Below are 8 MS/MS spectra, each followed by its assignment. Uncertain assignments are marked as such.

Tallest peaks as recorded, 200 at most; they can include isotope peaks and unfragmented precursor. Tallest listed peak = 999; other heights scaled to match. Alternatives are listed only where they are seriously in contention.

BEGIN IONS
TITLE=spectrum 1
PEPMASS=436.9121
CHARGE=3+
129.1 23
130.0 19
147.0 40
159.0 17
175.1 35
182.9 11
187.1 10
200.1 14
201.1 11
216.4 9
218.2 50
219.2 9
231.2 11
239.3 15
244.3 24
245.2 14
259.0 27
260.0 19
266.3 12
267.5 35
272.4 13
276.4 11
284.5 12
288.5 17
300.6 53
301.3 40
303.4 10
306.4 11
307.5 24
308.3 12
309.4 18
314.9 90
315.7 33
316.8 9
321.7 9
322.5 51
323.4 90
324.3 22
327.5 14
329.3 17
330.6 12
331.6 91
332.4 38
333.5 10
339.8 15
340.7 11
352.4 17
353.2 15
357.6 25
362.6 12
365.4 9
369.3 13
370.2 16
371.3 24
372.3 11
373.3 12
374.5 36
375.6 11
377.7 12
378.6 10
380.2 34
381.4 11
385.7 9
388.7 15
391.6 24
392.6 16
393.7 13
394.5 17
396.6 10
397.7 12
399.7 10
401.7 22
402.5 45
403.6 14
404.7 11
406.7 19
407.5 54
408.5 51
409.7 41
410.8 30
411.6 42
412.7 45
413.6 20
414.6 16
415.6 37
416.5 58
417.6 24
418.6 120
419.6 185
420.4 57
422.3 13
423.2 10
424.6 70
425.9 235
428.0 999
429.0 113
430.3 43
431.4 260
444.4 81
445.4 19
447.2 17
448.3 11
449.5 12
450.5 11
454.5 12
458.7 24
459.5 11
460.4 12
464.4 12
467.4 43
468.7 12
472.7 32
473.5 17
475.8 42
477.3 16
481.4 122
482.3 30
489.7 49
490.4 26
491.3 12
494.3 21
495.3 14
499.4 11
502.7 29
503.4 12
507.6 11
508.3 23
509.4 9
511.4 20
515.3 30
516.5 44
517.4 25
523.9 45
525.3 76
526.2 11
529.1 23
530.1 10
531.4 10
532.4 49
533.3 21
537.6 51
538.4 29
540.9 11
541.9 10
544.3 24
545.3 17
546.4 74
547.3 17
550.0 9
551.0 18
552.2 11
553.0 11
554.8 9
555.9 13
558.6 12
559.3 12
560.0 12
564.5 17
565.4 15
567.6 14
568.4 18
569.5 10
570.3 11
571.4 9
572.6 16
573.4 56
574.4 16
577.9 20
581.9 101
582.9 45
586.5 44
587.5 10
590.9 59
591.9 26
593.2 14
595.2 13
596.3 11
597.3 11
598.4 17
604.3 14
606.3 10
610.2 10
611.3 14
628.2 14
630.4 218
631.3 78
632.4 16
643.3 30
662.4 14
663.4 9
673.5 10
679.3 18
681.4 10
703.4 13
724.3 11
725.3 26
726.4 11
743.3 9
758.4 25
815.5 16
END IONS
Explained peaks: 218.2 is y2, 331.6 is y3 or b6-H2O^2+, 431.4 is prec-H2O^3+, 444.4 is y4, 445.4 is y4 isotope, 494.3 is b4, 581.9 is b10^2+, 630.4 is y5, 631.3 is y5 isotope
First choice: HKNNGQWLIAK
ID confidence: 0.90
Also possible: -
Mods: none | Calculated monoisotopic mass: 1307.7099 Da | Matched intensity: 14% | Bond coverage: 5 of 10 | Organism: Bemisia tabaci

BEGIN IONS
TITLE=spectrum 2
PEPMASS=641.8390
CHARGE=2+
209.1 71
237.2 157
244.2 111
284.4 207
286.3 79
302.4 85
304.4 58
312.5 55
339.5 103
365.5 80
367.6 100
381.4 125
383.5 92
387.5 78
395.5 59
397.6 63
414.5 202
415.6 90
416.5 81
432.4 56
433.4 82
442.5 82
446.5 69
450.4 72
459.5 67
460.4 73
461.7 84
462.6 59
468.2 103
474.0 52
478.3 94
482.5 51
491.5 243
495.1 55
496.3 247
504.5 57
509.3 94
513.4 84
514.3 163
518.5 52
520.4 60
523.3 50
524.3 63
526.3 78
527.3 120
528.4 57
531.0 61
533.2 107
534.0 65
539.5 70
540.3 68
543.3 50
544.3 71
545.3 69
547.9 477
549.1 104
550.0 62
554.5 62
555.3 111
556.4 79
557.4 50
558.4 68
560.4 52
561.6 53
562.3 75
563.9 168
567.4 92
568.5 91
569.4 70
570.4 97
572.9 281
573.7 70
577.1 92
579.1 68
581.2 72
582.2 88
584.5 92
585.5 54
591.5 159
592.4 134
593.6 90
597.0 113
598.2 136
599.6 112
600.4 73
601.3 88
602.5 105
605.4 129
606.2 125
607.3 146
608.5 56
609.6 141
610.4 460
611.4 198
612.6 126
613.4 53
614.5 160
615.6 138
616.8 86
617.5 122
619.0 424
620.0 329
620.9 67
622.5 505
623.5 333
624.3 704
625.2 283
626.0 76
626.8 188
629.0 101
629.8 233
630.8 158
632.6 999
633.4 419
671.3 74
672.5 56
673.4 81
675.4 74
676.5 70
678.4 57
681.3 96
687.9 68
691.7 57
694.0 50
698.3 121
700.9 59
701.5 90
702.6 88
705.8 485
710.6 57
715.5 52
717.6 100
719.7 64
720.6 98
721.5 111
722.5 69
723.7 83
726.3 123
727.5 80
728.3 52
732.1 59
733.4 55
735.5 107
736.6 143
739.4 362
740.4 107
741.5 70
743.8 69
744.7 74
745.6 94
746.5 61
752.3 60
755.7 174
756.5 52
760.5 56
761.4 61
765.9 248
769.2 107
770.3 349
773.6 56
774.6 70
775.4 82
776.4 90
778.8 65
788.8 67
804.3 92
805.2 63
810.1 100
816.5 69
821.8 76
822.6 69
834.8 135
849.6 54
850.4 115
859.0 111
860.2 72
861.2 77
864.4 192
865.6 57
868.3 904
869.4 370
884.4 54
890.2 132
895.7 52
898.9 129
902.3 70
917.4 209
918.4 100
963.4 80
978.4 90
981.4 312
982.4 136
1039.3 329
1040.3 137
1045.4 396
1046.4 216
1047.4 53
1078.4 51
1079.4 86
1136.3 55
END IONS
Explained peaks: 244.2 is y2, 509.3 is y4, 526.3 is b5-H2O, 544.3 is b5, 547.9 is y9^2+, 610.4 is y5, 611.4 is y5 isotope, 632.6 is prec-H2O^2+, 739.4 is y6, 740.4 is y6 isotope, 868.3 is y7, 869.4 is y7 isotope, 884.4 is b8-H2O, 981.4 is y8, 982.4 is y8 isotope, 1039.3 is b9, 1040.3 is b9 isotope
First choice: TSLIEETQHPK
ID confidence: 0.90
Also possible: -
Mods: none | Calculated monoisotopic mass: 1281.6565 Da | Matched intensity: 20% | Bond coverage: 7 of 10 | Organism: Bemisia tabaci

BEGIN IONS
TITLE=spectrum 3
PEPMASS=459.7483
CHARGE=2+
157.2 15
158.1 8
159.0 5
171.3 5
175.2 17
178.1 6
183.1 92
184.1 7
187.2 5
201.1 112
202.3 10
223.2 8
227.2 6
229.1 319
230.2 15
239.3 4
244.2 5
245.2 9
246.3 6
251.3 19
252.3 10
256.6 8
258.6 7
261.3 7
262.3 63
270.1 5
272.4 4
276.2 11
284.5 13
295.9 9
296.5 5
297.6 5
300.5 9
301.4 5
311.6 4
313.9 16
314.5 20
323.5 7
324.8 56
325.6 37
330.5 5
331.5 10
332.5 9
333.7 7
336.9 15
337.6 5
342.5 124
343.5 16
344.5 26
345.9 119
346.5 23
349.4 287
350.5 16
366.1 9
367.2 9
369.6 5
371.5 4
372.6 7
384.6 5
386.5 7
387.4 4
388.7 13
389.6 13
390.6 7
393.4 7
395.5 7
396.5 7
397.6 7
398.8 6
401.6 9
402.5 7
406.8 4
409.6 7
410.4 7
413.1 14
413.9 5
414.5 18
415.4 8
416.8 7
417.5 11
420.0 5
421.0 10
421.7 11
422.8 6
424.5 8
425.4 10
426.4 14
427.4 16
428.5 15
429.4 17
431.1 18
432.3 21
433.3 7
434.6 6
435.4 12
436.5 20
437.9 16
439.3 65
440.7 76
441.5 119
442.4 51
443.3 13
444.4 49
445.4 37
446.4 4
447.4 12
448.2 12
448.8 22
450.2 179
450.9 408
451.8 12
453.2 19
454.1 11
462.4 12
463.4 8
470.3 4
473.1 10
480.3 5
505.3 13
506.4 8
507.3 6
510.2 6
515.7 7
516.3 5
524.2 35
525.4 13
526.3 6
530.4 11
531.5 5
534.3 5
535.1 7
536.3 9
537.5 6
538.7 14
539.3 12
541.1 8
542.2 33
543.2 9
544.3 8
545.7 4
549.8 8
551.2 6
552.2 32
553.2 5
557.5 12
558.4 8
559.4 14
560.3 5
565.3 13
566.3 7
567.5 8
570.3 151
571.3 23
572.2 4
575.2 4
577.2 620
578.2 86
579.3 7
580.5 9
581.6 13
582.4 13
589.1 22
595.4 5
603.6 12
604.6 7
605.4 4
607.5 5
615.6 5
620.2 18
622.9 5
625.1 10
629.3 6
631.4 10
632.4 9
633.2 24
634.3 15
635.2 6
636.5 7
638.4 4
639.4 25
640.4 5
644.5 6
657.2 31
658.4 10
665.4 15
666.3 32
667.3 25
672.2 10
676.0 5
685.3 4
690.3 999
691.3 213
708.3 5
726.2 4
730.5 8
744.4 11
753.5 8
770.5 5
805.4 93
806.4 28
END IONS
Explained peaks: 201.1 is a2, 229.1 is b2, 262.3 is y2, 345.9 is y6^2+, 439.3 is b4-H2O, 450.9 is prec-H2O^2+, 570.3 is b5, 571.3 is b5 isotope, 577.2 is y5, 578.2 is y5 isotope, 639.4 is b6-H2O, 640.4 is b6-H2O isotope, 657.2 is b6, 658.4 is b6 isotope, 690.3 is y6, 691.3 is y6 isotope, 805.4 is y7, 806.4 is y7 isotope
First choice: LDIDLSSR
ID confidence: 0.98
Also possible: -
Mods: none | Calculated monoisotopic mass: 917.4818 Da | Matched intensity: 54% | Bond coverage: 5 of 7 | Organism: Bemisia tabaci

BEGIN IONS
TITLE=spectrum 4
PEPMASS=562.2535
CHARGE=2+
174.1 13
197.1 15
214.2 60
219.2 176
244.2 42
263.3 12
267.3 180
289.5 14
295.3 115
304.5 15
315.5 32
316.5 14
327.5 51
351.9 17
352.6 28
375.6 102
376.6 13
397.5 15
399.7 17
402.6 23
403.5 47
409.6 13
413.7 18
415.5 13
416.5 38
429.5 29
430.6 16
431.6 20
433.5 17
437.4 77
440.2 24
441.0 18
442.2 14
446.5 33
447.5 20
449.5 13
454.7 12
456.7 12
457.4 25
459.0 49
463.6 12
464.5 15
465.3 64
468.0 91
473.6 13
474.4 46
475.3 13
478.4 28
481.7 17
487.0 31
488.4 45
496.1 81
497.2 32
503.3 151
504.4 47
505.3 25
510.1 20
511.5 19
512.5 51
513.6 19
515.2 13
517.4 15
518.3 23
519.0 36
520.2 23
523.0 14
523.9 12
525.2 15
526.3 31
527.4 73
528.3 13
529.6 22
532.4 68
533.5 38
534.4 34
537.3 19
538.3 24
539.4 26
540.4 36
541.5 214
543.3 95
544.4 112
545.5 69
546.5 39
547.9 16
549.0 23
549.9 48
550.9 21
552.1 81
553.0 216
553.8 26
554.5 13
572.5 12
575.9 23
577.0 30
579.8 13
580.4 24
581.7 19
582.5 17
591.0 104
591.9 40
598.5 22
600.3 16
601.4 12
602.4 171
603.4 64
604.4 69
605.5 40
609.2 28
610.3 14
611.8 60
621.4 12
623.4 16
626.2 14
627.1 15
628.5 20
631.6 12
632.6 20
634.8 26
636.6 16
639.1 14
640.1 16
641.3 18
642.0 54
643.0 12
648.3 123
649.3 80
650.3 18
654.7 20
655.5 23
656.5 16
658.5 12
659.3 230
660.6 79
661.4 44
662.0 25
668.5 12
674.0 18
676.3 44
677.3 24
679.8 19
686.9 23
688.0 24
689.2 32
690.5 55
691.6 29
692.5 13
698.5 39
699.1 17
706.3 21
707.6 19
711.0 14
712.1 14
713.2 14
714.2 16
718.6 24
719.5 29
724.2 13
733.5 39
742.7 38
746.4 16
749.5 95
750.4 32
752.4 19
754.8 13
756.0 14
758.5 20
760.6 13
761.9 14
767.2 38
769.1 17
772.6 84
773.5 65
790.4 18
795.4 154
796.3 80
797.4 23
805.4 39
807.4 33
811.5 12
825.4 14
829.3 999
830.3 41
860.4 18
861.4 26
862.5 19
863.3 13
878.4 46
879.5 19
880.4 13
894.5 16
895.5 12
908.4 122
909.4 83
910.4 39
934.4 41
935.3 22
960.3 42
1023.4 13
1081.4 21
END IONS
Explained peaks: 267.3 is a2, 295.3 is b2, 465.3 is b4, 496.1 is y4, 497.2 is y4 isotope, 628.5 is b5, 659.3 is y5, 772.6 is y6, 829.3 is y7, 830.3 is y7 isotope
First choice: YMGIYSC(mmts)LK
ID confidence: 0.60
Also possible: -

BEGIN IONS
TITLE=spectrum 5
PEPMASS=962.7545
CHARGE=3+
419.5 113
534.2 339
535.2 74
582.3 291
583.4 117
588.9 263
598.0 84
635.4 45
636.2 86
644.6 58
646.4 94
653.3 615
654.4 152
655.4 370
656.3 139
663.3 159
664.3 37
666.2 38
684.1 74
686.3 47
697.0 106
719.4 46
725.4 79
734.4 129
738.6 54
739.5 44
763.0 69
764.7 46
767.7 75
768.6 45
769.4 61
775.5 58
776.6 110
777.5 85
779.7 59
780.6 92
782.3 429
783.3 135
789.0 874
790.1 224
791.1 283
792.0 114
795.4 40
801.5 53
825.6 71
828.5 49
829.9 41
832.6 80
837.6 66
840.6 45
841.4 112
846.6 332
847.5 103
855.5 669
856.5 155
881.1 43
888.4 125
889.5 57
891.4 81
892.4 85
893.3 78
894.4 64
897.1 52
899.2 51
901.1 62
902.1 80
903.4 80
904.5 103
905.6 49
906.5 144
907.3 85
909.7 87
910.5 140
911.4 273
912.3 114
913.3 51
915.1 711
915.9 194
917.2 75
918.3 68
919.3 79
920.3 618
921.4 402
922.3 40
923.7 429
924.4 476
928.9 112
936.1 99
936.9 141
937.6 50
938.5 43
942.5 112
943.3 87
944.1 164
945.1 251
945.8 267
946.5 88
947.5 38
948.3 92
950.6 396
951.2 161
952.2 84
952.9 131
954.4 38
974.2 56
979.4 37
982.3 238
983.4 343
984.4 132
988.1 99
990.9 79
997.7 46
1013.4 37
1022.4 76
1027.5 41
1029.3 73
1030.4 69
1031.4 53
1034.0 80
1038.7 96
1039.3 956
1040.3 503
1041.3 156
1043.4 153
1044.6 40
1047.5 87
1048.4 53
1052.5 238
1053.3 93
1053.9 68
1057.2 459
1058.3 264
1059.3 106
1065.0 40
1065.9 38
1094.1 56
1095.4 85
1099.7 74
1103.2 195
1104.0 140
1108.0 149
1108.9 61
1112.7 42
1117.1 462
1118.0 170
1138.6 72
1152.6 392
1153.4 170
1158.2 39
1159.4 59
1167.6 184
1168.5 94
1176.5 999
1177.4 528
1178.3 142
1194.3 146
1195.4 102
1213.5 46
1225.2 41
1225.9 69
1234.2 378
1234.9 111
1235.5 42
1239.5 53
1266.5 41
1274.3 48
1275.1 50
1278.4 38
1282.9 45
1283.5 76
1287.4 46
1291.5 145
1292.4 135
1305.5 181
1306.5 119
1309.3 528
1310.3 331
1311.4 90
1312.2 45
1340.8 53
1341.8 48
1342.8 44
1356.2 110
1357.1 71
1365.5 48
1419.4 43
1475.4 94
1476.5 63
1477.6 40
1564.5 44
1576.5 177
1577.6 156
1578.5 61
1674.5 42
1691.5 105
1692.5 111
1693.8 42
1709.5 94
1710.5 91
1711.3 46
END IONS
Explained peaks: none
First choice: unknown

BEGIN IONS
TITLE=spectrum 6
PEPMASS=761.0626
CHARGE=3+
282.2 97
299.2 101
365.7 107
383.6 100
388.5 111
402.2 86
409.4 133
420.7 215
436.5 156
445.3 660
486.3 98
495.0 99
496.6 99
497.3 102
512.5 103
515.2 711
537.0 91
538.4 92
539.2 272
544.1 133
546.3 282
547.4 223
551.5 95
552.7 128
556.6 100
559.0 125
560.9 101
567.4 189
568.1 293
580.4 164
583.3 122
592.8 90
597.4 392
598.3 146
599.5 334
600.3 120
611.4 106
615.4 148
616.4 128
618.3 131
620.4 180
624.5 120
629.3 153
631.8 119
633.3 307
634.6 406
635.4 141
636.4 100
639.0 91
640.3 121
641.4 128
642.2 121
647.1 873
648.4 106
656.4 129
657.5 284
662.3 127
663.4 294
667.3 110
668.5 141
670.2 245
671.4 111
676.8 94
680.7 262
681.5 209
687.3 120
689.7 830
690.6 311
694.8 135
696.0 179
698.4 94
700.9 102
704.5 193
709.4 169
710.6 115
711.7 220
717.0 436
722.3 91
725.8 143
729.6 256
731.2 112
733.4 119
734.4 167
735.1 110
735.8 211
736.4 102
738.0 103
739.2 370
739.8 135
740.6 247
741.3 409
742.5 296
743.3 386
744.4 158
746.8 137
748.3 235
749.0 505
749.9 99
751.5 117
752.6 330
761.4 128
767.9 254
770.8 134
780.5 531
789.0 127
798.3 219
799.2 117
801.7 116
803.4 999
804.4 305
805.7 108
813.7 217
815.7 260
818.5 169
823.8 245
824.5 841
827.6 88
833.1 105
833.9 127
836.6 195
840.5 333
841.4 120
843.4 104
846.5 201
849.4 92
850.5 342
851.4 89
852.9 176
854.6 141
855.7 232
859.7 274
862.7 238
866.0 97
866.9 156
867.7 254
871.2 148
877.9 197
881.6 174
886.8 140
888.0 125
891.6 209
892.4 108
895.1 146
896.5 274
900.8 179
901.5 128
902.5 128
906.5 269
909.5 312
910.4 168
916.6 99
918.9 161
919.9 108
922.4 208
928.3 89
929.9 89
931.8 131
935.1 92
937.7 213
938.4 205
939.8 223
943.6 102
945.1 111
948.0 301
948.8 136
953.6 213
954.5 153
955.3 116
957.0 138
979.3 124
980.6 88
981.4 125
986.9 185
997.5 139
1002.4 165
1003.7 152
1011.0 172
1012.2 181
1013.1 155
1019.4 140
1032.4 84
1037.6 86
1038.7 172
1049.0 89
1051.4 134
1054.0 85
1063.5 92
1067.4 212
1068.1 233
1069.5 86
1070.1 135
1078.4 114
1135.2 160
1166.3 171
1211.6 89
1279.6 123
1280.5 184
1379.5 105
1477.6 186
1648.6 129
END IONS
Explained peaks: 445.3 is y4, 546.3 is y5, 633.3 is y6, 640.3 is b12^2+, 689.7 is b13^2+, 739.2 is b14^2+, 767.9 is b15^2+, 803.4 is y8, 804.4 is y8 isotope, 824.5 is b16^2+, 902.5 is y9, 909.5 is b18-H2O^2+, 953.6 is y18^2+, 1011.0 is b20^2+, 1051.4 is b10, 1166.3 is b11, 1279.6 is b12, 1477.6 is b14
First choice: SGETEDTFIADLVVGLSTGQIK with an M+1 precursor
ID confidence: 0.85
Also possible: -
Mods: none | Calculated monoisotopic mass: 2279.1533 Da | Matched intensity: 17% | Bond coverage: 11 of 21

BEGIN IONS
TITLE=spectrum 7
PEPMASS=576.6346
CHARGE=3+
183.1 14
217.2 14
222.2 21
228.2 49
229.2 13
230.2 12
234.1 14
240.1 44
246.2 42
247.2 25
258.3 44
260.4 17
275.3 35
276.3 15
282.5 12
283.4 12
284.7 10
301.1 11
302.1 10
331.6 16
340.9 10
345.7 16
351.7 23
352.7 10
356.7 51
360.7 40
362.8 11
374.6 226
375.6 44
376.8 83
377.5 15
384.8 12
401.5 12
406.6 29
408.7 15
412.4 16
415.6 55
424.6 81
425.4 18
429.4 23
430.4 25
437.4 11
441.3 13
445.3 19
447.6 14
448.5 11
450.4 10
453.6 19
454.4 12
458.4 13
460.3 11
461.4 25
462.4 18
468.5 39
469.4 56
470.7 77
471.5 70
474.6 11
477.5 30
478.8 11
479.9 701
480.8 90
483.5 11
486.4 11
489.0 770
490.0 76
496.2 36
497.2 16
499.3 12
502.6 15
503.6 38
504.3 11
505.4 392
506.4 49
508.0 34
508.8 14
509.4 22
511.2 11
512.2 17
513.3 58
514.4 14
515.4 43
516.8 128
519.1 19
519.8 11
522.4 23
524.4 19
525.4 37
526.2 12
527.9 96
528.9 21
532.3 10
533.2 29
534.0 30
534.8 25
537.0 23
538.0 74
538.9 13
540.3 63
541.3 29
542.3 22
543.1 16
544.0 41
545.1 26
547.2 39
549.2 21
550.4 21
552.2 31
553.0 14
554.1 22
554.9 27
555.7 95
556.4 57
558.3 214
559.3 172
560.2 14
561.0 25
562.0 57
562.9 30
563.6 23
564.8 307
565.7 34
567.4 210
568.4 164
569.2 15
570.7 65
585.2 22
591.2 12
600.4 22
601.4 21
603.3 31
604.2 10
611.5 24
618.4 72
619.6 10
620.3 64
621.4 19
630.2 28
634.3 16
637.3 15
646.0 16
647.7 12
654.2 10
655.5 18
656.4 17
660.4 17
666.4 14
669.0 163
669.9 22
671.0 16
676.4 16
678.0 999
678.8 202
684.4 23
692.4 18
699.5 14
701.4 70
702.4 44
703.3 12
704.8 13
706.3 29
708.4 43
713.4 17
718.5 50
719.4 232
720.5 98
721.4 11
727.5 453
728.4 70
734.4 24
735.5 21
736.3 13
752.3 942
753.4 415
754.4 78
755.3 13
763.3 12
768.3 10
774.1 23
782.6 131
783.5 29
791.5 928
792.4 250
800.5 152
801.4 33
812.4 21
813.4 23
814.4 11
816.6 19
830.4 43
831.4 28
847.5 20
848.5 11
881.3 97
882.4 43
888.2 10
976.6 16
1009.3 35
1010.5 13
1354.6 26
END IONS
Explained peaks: none
First choice: no confident match

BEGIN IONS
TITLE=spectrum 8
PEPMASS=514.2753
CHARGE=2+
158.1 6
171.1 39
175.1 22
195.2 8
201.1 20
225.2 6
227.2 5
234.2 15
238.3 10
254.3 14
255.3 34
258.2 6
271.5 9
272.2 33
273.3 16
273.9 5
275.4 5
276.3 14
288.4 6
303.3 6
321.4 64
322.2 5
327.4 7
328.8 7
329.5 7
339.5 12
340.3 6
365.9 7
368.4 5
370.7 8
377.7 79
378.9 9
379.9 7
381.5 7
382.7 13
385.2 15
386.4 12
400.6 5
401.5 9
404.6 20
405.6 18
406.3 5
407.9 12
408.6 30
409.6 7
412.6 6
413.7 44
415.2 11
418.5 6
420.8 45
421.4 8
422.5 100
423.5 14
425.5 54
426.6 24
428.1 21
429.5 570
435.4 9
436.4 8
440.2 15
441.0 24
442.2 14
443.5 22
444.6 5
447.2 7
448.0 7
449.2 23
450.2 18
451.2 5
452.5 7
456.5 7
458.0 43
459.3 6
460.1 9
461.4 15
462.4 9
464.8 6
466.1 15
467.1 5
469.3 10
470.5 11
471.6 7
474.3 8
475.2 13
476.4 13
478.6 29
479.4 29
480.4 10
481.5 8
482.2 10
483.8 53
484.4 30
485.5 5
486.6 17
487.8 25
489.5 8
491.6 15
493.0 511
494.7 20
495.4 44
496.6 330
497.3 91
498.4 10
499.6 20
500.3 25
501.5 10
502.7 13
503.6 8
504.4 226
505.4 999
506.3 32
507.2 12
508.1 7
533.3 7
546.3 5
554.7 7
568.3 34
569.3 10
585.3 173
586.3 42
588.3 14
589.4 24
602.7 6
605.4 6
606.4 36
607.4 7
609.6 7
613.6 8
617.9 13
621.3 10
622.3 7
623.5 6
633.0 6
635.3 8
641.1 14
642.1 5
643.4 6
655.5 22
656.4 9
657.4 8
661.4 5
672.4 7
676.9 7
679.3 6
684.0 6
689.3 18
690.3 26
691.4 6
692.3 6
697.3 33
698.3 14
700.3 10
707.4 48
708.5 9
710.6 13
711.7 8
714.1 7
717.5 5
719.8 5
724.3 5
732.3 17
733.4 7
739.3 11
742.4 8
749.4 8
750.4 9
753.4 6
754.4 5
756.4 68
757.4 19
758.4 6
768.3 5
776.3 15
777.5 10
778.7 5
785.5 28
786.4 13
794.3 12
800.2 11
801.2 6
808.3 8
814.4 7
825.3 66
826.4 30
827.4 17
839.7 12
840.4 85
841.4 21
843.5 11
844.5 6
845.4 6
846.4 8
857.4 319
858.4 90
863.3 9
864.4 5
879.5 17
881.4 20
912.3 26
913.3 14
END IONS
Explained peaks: none
First choice: not identified

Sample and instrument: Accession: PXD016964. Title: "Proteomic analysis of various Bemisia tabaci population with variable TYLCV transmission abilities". Taxon: Bemisia tabaci. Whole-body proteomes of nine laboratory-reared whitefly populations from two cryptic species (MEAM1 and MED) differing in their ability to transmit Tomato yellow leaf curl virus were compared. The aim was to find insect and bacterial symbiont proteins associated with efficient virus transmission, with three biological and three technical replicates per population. Conditions of this sample: material: whole adult insects; medium: cotton seedlings. The proteins underwent trypsin digestion. For these measurements the instrument was LTQ Orbitrap Velos. Fragment tolerance: 0.5 m/z.